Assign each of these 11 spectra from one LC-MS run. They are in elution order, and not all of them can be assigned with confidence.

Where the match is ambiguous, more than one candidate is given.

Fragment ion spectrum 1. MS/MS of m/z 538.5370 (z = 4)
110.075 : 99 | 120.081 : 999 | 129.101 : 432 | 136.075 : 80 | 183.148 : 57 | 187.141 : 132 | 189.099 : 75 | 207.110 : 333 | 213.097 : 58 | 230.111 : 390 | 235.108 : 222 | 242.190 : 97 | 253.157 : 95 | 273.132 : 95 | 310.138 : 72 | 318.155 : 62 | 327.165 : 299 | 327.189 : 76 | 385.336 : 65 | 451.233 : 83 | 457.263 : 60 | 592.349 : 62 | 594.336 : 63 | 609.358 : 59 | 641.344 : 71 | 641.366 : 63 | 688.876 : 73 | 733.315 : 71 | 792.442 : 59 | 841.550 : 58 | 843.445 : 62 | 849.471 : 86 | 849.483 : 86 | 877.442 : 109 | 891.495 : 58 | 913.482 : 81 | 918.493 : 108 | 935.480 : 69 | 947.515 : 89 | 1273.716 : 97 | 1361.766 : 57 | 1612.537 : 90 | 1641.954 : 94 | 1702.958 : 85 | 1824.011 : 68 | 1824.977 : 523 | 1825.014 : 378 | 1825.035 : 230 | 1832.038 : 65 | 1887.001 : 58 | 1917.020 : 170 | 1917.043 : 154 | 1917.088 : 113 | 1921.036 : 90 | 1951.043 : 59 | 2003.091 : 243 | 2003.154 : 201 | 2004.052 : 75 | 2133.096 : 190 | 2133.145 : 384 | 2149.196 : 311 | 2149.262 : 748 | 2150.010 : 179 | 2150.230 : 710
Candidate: FSTLKNWVKELRQHGPPN (fairly high)
Monoisotopic mass: 2150.1385 Da; Intensity explained: 34%
Assigned peaks:
imm. F 120.081
a2 207.110
y2 230.111
b2 235.108
y3-17 310.138
b3-18 318.155
y3 327.165
y8-17^2 451.233
b16^3 641.344
y14-17^2 843.445
b7 877.442
y8 918.493
y14 1702.958
b15 1824.977
y16 1917.043
y17 2004.052

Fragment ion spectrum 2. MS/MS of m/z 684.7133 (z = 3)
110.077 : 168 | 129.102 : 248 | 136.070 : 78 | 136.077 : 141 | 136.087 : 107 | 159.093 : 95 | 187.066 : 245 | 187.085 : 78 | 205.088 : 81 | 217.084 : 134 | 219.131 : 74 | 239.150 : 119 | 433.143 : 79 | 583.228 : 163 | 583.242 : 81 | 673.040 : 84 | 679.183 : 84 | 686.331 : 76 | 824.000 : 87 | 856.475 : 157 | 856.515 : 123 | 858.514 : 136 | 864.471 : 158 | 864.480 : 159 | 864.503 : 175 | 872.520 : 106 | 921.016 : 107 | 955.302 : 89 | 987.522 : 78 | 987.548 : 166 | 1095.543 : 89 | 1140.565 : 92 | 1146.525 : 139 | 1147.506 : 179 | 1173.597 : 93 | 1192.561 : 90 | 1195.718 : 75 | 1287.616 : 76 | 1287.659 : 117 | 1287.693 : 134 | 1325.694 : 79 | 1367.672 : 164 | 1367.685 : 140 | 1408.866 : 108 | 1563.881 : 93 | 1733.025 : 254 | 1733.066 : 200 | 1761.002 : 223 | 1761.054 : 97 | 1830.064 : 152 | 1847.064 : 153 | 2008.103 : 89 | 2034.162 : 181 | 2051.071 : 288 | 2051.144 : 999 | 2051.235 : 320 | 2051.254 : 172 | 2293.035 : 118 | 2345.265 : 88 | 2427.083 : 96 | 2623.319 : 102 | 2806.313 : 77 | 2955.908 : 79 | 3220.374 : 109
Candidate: NPLGRKVNWMVRLPVSEG (fairly high)
Monoisotopic mass: 2051.1098 Da; Intensity explained: 20%
Assigned peaks:
imm. W 159.093
y2-18 187.066
y2 205.088
y8 856.475
y15^2 864.471
b15-17^2 872.520
y16^2 921.016
y9 987.522
y10 1173.597
y11 1287.659
a15 1733.025
b15 1761.002
b16-18 1830.064

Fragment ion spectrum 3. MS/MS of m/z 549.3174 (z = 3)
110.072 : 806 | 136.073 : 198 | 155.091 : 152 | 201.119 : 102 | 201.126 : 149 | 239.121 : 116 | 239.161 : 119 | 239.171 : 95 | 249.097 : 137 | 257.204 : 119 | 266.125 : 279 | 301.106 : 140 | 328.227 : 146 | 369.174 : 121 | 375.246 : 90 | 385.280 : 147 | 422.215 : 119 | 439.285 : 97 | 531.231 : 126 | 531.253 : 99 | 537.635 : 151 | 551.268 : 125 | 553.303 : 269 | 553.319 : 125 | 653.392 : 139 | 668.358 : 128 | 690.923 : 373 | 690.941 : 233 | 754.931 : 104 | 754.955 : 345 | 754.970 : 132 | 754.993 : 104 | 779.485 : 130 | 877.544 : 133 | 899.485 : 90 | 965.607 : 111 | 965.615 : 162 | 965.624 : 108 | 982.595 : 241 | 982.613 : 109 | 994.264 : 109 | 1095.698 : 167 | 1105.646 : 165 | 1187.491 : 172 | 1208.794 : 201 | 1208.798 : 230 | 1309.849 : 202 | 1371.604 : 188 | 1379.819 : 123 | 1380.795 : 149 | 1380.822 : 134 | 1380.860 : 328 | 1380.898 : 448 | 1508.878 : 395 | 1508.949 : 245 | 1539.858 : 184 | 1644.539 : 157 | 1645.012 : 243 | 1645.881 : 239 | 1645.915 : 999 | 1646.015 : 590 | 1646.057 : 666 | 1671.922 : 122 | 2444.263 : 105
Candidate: HQGDILSVIIPRARA (fairly high)
Monoisotopic mass: 1644.9424 Da; Intensity explained: 28%
Assigned peaks:
imm. H 110.072
b2-17 249.097
b2 266.125
b5 551.268
y5-17 553.319
y12-18^2 653.392
y13^2 690.923
y14^2 754.955
y7-17 779.485
y9-17 965.607
y9 982.613
y10 1095.698
y11 1208.794
y13 1380.822
y14 1508.878
b14-17 1539.858

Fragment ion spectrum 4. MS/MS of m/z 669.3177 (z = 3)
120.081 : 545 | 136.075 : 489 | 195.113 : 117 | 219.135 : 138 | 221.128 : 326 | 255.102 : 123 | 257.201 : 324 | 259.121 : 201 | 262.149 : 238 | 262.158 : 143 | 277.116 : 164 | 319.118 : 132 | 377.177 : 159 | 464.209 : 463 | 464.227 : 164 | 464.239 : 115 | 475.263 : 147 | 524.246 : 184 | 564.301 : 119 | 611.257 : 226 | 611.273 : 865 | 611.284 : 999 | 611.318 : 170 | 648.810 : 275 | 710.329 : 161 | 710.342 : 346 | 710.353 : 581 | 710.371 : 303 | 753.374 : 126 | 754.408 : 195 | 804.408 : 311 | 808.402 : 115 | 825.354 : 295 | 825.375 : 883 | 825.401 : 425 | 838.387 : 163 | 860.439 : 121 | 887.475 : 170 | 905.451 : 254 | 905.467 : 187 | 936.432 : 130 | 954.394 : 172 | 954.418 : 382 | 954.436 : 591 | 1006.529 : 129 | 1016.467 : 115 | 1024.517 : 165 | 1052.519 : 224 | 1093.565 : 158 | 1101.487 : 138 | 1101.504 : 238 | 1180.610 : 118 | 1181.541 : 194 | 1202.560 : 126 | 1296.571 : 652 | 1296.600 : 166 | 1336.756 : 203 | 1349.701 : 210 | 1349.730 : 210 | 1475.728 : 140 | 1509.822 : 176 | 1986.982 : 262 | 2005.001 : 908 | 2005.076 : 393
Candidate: DKRFQETFEDVFSDRS (high)
Monoisotopic mass: 2004.9177 Da; Intensity explained: 36%
Assigned peaks:
imm. F 120.081
y2 262.149
y3 377.177
y4 464.209
y5 611.273
b10^2 648.810
y6 710.342
b6 804.408
y7 825.375
b7 905.451
y8-18 936.432
y8 954.418
a8 1024.517
b8 1052.519
y9 1101.487
b9 1181.541
y10 1202.560
b10 1296.571

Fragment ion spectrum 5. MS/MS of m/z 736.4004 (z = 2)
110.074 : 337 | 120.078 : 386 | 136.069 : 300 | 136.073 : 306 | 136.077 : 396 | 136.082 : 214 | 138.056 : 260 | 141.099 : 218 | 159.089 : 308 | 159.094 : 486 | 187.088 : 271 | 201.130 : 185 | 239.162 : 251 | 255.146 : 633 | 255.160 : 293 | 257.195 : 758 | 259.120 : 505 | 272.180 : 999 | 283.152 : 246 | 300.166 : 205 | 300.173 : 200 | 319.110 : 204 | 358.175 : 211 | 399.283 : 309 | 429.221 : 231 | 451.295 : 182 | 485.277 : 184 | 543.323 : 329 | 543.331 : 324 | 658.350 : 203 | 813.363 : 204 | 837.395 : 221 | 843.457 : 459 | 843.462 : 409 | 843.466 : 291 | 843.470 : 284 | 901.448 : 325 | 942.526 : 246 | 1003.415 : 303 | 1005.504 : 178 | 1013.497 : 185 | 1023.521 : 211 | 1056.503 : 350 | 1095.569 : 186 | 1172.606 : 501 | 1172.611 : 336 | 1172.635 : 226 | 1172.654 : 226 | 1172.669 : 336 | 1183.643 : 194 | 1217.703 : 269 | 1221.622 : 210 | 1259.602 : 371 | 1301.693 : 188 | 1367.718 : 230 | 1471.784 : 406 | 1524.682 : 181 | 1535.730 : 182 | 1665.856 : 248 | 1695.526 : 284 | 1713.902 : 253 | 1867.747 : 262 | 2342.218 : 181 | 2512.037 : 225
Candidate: WLETVNDKSGPLI (fairly high)
Monoisotopic mass: 1470.7718 Da; Intensity explained: 19%
Assigned peaks:
imm. W 159.094
a2 272.180
b2 300.173
b3 429.221
y8 843.457
y9 942.526
b9-17 1056.503
y11 1172.611
precursor 1471.784

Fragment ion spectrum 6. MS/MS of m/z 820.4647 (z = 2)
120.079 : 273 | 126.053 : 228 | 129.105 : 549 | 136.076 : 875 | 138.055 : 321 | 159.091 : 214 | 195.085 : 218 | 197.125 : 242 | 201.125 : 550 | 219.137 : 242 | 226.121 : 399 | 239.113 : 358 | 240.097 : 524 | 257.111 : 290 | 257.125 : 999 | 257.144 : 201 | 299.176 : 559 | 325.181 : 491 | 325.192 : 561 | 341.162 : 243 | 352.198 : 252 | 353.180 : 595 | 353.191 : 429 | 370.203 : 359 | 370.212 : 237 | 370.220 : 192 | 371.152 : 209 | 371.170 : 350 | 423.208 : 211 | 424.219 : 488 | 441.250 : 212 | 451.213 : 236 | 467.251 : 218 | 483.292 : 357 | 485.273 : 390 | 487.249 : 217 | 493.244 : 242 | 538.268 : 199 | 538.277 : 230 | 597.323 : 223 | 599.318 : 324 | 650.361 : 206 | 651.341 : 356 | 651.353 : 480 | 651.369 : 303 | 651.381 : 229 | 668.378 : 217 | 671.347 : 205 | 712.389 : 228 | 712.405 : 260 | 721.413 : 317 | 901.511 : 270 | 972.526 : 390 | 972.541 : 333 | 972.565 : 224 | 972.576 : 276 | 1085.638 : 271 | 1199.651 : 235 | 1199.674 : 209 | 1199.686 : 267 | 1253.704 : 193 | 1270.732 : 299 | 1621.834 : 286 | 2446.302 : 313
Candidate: QGALANIAVDKANLEI (fairly high)
Monoisotopic mass: 1638.8941 Da; Intensity explained: 34%
Assigned peaks:
b3-18 239.113
b3-17 240.097
b3 257.125
internal LAN 299.176
b4-18 352.198
b4-17 353.180
b4 370.212
b5-17 424.219
b5 441.250
b6-17 538.268
b7-18 650.361
b7-17 651.341
b7 668.378
b8-18 721.413
y8 901.511
y9 972.541
y10 1085.638
y11 1199.674
y12-17 1253.704
y12 1270.732

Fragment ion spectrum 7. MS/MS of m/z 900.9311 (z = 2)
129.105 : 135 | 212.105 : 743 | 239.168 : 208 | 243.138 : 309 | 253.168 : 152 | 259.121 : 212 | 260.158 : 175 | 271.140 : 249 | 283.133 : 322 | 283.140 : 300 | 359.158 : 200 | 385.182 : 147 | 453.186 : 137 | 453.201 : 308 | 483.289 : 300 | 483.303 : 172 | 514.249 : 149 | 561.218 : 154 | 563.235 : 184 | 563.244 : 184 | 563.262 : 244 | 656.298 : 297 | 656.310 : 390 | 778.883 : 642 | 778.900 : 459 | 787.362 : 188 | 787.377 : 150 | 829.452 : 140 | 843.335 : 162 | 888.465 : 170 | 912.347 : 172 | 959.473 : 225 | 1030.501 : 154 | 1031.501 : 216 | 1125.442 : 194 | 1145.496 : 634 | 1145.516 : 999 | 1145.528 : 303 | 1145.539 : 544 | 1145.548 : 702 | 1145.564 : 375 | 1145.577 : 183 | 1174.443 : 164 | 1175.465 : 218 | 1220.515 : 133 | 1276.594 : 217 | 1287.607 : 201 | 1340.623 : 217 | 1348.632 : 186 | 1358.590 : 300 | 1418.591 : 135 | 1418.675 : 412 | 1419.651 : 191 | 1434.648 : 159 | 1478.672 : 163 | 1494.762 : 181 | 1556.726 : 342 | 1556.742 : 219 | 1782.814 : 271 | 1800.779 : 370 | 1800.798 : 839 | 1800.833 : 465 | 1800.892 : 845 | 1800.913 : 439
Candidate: RDLEAADAAALQAGNGEE (low)
Assigned peaks:
b4 514.249
b6 656.310
y10 959.473
y11 1030.501
y12 1145.516
y14 1287.607

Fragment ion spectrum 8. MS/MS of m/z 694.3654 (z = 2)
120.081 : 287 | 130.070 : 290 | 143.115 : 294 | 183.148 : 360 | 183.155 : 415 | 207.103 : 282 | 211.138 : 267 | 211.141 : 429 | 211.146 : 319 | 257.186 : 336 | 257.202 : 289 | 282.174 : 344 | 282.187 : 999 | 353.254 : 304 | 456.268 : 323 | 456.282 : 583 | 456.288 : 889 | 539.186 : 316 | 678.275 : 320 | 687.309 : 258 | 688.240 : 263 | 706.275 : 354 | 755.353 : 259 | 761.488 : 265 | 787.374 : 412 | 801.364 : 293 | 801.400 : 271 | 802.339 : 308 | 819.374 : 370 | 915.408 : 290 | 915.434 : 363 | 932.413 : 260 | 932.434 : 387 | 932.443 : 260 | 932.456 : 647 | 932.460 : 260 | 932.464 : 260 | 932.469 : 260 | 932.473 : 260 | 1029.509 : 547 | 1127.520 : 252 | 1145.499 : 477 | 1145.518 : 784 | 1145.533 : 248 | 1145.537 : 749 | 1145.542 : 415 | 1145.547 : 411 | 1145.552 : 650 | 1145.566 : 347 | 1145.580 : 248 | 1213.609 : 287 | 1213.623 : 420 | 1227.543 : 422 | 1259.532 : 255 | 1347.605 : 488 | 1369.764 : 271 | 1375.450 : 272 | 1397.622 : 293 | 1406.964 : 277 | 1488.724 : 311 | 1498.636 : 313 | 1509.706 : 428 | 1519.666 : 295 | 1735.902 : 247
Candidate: LDENSM(ox)LIPIAVG (fairly high)
Monoisotopic mass: 1386.7065 Da; Intensity explained: 17%
Assigned peaks:
y5 456.282
a6 678.275
b6-18 688.240
b6 706.275
b7-64 755.353
b7-18 801.364
b7-17 802.339
b7 819.374
b8-17 915.408
b8 932.443
b9 1029.509
b11 1213.609

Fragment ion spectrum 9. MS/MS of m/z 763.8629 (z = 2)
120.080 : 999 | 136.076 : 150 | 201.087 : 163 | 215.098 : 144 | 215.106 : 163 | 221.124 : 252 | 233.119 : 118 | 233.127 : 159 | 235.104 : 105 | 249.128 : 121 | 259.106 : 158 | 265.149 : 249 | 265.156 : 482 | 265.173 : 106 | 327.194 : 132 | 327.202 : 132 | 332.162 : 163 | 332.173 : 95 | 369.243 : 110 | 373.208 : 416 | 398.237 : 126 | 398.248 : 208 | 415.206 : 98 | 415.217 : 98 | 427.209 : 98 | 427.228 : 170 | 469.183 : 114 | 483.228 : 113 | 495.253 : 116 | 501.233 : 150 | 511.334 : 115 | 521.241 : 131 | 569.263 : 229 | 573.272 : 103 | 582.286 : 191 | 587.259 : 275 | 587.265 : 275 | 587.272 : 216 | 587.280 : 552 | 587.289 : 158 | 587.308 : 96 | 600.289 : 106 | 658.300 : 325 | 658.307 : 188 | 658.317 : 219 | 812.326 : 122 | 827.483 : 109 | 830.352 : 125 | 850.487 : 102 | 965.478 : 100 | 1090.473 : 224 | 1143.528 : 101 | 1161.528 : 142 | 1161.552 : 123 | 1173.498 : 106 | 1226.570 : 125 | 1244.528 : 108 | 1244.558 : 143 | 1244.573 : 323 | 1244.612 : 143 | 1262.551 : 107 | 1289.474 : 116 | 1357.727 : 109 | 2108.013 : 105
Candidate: DVGQTVDDPYATFV (high)
Monoisotopic mass: 1525.6937 Da; Intensity explained: 30%
Assigned peaks:
imm. F 120.080
imm. Y 136.076
b2 215.106
y2 265.156
internal PYA 332.162
b5-18 483.228
b5 501.233
b6-18 582.286
b6 600.289
b8-18 812.326
b8 830.352
b10 1090.473
b11-18 1143.528
b11 1161.528
b12-18 1244.558
b12 1262.551
Apparently also in the isolation window: AAALALTVDLPPASSE (2+, m/z 763.42): b4 327.202, b5 398.237, b6 511.334, y6 587.272

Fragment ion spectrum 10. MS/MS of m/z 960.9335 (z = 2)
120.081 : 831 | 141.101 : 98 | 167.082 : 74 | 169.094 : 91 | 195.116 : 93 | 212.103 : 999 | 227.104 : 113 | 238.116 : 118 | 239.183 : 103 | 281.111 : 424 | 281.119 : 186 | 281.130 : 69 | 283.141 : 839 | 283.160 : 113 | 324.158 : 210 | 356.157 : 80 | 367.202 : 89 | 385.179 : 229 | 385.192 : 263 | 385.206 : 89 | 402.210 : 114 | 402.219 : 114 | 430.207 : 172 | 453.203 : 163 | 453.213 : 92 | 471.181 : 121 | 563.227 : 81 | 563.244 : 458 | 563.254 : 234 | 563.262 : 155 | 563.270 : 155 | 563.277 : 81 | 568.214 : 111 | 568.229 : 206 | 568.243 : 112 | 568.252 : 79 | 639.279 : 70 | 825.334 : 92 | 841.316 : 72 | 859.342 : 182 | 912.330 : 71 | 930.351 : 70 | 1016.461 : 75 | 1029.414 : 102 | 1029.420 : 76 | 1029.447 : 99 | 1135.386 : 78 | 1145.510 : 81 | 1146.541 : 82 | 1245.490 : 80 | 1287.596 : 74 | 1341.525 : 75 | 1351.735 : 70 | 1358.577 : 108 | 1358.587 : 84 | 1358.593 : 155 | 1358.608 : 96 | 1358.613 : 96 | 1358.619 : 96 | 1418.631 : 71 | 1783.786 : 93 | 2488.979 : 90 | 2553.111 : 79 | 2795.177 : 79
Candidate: APPEEDCTSVTDLPNAFD (fairly high)
Monoisotopic mass: 1919.8095 Da; Intensity explained: 39%
Assigned peaks:
imm. F 120.081
a2 141.101
b2 169.094
y2 281.111
internal PNA 283.141
internal PPE 324.158
internal PNAF 430.207
internal PPEE 453.203
y5 563.244
internal PPEED 568.229
b9-18 912.330
b9 930.351
b10 1029.420
b12 1245.490
b13 1358.577

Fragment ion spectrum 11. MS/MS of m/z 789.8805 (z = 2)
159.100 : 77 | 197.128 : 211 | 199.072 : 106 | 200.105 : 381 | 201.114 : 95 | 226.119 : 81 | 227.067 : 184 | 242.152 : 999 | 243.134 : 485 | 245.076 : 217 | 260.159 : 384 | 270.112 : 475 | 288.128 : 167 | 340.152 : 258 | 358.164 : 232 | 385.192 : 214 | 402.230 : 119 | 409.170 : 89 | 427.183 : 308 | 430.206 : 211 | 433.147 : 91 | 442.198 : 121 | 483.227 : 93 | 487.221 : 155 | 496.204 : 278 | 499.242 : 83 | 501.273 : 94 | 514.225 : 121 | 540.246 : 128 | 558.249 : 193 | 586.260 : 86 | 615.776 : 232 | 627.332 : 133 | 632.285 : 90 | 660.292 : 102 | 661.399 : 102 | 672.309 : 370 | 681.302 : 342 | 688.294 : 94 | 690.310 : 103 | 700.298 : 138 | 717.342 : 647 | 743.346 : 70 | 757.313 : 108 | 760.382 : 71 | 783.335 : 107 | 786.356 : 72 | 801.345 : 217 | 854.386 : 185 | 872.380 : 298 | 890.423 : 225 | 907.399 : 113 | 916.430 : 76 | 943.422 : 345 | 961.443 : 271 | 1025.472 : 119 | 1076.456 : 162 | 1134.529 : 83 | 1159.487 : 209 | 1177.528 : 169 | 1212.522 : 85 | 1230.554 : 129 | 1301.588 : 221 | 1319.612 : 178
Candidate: AAGAGGGGFPHPAAAAAGGN (medium)
Assigned peaks:
b3 200.105
b6 385.192
b7 442.198
b8 499.242
y7-17 514.225
y17^2 690.310
b10 743.346
y11-17 916.430
y14-17 1177.528

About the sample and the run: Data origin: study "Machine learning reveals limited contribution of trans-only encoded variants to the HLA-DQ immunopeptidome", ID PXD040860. This one is from Homo sapiens. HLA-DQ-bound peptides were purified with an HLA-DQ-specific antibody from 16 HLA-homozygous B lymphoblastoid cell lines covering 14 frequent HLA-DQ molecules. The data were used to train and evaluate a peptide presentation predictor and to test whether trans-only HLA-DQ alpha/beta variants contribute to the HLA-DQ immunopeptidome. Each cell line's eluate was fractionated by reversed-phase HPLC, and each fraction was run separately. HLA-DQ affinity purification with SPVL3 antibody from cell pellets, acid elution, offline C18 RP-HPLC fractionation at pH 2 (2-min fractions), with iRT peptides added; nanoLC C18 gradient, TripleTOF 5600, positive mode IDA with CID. Recorded for this sample: run type: fraction series; strain: IHW09060; material: HLA-homozygous B lymphoblastoid cells; medium: RPMI with 15% fetal bovine serum and sodium pyruvate; extract: HLA-DQ-bound peptides (SPVL3 antibody affinity eluate); fraction: RP-HPLC fraction 23. No protease was added before measurement. Measurements were performed with TripleTOF 5600 as the instrument.